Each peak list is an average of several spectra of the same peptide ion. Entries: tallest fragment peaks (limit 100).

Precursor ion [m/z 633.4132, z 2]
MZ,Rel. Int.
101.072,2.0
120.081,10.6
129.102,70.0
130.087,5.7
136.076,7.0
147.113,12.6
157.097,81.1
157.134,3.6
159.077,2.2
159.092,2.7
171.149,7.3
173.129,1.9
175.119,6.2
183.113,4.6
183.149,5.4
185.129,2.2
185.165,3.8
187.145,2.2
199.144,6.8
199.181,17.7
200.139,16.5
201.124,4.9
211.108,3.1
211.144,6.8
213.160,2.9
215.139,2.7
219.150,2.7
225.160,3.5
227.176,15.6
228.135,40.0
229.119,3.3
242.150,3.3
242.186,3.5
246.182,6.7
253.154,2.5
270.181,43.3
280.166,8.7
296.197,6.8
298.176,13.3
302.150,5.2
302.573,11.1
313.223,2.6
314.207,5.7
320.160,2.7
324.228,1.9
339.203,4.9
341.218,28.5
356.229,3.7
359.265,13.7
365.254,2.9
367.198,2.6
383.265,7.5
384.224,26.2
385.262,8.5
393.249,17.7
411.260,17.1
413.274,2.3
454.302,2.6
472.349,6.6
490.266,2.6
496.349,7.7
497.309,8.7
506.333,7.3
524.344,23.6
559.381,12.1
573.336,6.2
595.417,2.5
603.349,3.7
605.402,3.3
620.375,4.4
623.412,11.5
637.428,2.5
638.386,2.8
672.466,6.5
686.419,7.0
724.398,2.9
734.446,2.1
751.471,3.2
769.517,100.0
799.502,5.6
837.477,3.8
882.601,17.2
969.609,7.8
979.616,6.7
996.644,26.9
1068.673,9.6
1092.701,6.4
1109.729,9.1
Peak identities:
  129.102 a1
  130.087 y1-NH3
  147.113 y1
  157.097 b1
  173.129 LS-CO internal
  183.113 LS-H2O internal
  183.149 LP-CO internal
  185.165 LV-CO internal
  199.181 IL-CO internal
  200.139 LN-CO internal
  201.124 LS internal
  211.144 LP internal
  213.160 LV internal
  227.176 IL internal
  228.135 LN internal
  242.186 a2
  246.182 y2
  270.181 b2
  280.166 PLS-H2O internal
  296.197 LSI-H2O internal
  298.176 PLS internal
  314.207 LSI internal
  324.228 LPL internal
  341.218 LNL internal
  356.229 a3
  359.265 y3
  367.198 b3-NH3
  384.224 b3
  385.262 y7²⁺
  411.260 LPLS internal
  413.274 SILV internal
  472.349 y4
  497.309 b4
  524.344 PLSIL internal
  559.381 y5
  623.412 PLSILV internal
  672.466 y6
  769.517 y7
  882.601 y8
  979.616 y9-NH3
  996.644 y9
  1092.701 y10-NH3
  1109.729 y10
Suggested sequence: (+43.01)-LLNLPLSILVK
How sure: secure
Modified residues: carbamylation on the N-terminus; Formula: C60H108N14O15; Calculated mass: 1264.8119 Da; Share of listed intensity explained: 77%; Bonds covered: 10 of 10; Protein match: Glycerol-3-phosphate acyltransferase (plsB, P0A7A7); Residues: 11-21; Protein's organism: Escherichia coli; Order taken from the database: none

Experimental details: The analysed material came from Escherichia coli. Fragmentation: HCD.